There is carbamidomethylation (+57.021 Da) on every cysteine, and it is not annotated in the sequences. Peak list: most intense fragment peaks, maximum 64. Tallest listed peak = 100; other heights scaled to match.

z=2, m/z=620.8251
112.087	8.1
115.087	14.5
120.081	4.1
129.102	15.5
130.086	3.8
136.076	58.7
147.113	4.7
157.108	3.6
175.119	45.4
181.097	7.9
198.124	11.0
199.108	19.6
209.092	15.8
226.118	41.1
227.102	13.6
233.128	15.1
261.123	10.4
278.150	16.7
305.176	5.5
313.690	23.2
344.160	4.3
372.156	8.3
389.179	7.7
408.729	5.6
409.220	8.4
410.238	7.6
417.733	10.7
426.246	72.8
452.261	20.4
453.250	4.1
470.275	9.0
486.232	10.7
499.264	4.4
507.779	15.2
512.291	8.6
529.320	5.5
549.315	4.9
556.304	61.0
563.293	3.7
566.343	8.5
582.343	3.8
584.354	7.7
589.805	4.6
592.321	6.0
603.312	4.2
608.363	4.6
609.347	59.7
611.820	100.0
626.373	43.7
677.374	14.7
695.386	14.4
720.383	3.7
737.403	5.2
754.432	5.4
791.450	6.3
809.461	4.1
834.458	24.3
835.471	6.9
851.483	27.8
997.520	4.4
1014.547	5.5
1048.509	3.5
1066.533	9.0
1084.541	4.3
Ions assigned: 175.119 (y1 +R) | 529.320 (y4 +PTR) | 626.373 (y5 +P) | 313.690 (y5^2+) | 754.432 (y6 +Q) | 851.483 (y7 +P) | 426.246 (y7^2+) | 1014.547 (y8 +Y) | 507.779 (y8^2+) | 556.304 (y9^2+ +P) | 227.102 (b2 +EP) | 1066.533 (b9) | 157.108 (y1-H2O) | 512.291 (y4-NH3) | 608.363 (y5-H2O) | 609.347 (y5-NH3) | 305.176 (y5-NH3^2+) | 737.403 (y6-NH3) | 834.458 (y7-NH3) | 417.733 (y7-NH3^2+) | 997.520 (y8-NH3) | 499.264 (y8-NH3^2+) | 209.092 (b2-H2O) | 372.156 (b3-H2O) | 199.108 (a2) | 611.820 (prec-H2O^2+) | 198.124 (int. PQ-CO) | 226.118 (int. PQ) | 233.128 (int. PY-CO) | 261.123 (int. PY) | 389.179 (int. YPQ) | 452.261 (int. PPTR) | 486.232 (int. PYPQ) | 677.374 (int. PQPPTR) | 112.087 (immonium R-NH3) | 136.076 (immonium Y)
Best candidate: EPYPQPPTRR [0.99]
Mods: none | Chemical formula: C55H85N17O16 | Calculated mass: 1239.6360 Da | Explained intensity: 81% | Bonds covered: 7 of 9 | Measured neutral mass: 1239.636 Da | Residues whose order the peaks leave open: P7-R9

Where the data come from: Experimental condition: run type: standard. Fragmentation used: HCD. Material: synthetic peptides.